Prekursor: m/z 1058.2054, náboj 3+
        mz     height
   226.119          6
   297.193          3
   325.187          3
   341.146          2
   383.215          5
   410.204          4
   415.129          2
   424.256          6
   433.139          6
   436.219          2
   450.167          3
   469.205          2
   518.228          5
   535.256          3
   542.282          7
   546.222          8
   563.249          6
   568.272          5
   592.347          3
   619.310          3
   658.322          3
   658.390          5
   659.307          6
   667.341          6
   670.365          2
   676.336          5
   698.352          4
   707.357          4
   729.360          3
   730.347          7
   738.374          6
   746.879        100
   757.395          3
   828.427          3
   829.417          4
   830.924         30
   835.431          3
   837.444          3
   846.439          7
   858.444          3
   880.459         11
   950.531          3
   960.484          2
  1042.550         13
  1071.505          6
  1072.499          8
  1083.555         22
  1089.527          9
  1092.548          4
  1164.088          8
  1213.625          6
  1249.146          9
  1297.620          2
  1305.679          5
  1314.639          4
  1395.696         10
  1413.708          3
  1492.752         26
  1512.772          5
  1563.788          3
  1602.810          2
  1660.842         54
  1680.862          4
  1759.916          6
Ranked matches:
* QSSM[Oxidation]ILAVNEPAGVVPAPPSQPQTSSTVHAR | secure
Modified residues: oxidation on M4; Elemental formula: C135H222N40O46S; Monoisotopic mass: 3171.5983 Da; Precursor error: -1.2 ppm; Intensity explained: 88%; Bonds covered: 18 of 30; Precursor neutral mass: 3171.594 Da; Order taken from the database: Q1-M4, P11-G13, P19-Q21, P22-Q23, S26-V28, H29-R31
Identified fragments:
y14 2+	746.879
y16	1660.842
y16 2+	830.924
y14	1492.752
y10	1083.555
y21 2+	1042.550
y17 2+	880.459
y13	1395.696
b10	1089.527
y25 2+	1249.146
b10-NH3	1072.499
y23 2+	1164.088
b5-NH3	546.222
b7-NH3	730.347
b8	846.439
y10 2+	542.282
y24 2+	1213.625
internal PAGVV	424.256
b4-NH3	433.139
b6-NH3	659.307
b5	563.249
b10-H2O	1071.505
internal QP	226.119
y17	1759.916
b6	676.336
b15	1512.772
y3	383.215
y26 2+	1305.679
internal PPSQ	410.204
b8-NH3	829.417
y13 2+	698.352
b13	1314.639
b17	1680.862
b14	1413.708
y15	1563.788
internal PAGV	325.187
y8	858.444
b6-H2O	658.322
b8-H2O	828.427
b7-H2O	729.360
b4	450.167
y7	757.395
a5	535.256
b9	960.484
b13-NH3	1297.620
y6	670.365
internal NEP	341.146

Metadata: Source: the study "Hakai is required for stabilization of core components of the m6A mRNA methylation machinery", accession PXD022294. The biological source of the sample is Drosophila melanogaster. Cleaved with trypsin. These are HCD spectra acquired on Q Exactive Plus.